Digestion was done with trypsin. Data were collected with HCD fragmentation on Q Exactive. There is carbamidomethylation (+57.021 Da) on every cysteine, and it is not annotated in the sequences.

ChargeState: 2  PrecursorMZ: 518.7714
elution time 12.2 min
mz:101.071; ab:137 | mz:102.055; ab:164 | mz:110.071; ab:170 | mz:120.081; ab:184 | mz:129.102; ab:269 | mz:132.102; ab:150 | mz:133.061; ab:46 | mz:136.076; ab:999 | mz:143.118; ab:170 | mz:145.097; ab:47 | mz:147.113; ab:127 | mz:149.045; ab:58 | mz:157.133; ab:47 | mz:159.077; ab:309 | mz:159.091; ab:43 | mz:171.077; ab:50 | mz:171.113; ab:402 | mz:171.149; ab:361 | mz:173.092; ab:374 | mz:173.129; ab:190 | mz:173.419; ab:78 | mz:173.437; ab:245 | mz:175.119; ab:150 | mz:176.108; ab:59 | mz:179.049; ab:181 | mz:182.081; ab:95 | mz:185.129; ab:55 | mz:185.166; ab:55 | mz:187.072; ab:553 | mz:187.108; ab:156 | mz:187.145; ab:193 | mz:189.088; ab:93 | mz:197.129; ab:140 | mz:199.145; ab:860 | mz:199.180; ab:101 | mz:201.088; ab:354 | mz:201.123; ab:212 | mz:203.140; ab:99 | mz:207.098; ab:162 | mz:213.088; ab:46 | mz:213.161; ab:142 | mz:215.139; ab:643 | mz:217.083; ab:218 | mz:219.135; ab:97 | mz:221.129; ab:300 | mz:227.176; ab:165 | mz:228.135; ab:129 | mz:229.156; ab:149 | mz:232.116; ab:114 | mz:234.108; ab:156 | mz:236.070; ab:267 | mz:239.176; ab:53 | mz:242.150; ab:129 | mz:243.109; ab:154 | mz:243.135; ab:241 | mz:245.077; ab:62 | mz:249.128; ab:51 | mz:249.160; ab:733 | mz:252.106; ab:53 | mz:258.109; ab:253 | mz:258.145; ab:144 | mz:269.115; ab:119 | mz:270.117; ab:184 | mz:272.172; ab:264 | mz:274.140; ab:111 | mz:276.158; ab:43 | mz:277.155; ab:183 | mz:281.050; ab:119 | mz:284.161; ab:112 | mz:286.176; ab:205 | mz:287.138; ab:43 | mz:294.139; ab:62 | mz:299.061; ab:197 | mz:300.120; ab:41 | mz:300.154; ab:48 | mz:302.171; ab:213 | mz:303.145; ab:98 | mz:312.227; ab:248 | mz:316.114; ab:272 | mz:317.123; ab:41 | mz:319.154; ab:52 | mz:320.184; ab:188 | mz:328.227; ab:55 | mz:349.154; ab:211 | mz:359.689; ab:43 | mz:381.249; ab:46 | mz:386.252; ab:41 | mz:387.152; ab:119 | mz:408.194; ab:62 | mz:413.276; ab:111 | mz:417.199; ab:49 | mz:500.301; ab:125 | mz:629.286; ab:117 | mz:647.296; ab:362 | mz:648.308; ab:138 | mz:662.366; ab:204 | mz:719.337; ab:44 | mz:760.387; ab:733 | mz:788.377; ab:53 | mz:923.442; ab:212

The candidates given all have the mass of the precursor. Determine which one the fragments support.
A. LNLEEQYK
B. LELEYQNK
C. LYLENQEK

C, namely LYLENQEK. Matching the b and y ions to the spectrum gives 3 for A, 3 for B and 6 for C.

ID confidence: 95%
Peak assignments: 136.08 = Imm-Y, 249.16 = a2, 760.39 = y6, 647.30 = y5, 129.10 = y1-H2O, 923.44 = y7, 277.16 = b2, 102.06 = Imm-E, 258.15 = y2-H2O, 101.07 = Imm-Q, 147.11 = y1, 629.29 = y5-H2O, 276.16 = y2